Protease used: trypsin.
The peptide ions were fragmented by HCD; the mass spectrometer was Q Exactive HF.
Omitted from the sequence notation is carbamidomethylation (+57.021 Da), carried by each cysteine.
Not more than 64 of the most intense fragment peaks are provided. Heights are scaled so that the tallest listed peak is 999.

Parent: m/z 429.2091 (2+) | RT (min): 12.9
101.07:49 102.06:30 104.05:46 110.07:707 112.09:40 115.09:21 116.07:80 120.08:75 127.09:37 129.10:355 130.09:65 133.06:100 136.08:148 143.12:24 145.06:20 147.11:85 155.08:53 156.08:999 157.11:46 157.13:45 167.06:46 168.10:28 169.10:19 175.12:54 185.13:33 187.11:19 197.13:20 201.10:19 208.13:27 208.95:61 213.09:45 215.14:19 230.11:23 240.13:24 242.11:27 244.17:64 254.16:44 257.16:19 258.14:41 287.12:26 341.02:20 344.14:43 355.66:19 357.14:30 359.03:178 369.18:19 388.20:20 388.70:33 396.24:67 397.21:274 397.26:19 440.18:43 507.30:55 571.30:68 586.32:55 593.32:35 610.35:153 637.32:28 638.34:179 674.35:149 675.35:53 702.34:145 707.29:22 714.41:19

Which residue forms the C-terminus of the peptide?
Histidine (H)

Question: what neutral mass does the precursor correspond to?
856.404 Da, i.e. (m/z − 1.00728) × 2.

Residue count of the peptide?
7 amino acid residues.

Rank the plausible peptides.
RPM(ox)IGMH - high

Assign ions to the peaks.
156.08: y1; 287.12: y2; 344.14: y3; 254.16: b2; 571.30: b5; 702.34: b6; 507.30: b5-CH4SO; 638.34: b6-CH4SO; 397.21: prec-CH4SO++; 104.05: imm(M); 110.07: imm(H); 112.09: imm(R-NH3)

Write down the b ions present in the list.
b2, b5 and b6.

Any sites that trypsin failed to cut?
The peptide contains none.